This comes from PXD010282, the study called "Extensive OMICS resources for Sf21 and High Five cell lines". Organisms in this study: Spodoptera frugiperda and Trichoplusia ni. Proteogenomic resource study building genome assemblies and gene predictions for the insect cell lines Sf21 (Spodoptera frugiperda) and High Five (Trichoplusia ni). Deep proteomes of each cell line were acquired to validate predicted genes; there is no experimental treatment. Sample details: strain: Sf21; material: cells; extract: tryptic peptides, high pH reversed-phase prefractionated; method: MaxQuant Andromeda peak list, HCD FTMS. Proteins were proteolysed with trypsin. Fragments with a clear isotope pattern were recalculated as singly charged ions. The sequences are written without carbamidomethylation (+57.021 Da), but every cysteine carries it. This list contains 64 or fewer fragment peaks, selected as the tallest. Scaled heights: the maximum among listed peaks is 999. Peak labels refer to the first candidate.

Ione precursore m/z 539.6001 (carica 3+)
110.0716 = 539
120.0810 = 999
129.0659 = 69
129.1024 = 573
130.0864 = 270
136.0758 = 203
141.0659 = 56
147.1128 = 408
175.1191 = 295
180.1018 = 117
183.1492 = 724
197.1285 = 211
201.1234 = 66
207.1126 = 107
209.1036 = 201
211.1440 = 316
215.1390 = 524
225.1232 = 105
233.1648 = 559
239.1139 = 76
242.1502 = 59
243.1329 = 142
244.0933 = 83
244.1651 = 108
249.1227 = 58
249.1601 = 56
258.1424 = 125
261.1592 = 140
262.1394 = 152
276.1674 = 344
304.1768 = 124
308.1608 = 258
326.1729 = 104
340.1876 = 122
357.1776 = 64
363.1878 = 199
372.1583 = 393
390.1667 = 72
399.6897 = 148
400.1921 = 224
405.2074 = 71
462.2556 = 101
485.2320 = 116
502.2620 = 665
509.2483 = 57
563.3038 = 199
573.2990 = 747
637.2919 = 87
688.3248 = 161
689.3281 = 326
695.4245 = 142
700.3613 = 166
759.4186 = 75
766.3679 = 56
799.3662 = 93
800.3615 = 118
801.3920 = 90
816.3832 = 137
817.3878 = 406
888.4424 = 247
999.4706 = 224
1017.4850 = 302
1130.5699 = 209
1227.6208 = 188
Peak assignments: 110.0716 [H immonium], 129.1024 [y1-H2O], 130.0864 [y1-NH3], 147.1128 [y1], 215.1390 [a2], 225.1232 [b2-H2O], 243.1329 [b2], 258.1424 [y2-H2O], 326.1729 [b3-CH4SO], 340.1876 [PLE internal], 363.1878 [y3], 372.1583 [b3-H2O], 390.1667 [b3], 462.2556 [y4], 509.2483 [y9^2], 563.3038 [y5], 700.3613 [y6], 816.3832 [b7], 888.4424 [y8], 999.4706 [y9-H2O], 1017.4850 [y9], 1130.5699 [y10], 1227.6208 [y11]
Best candidate: ELM[Oxidation]PLESTHTVSEK (99%)
Formula: C68H113N17O26S; Calculated mass: 1615.7763 Da; Error: +1.3 ppm; Explained intensity: 38%; Backbone bonds with an ion: 11 of 13; Residues whose order the peaks leave open: E1-L2, S12-E13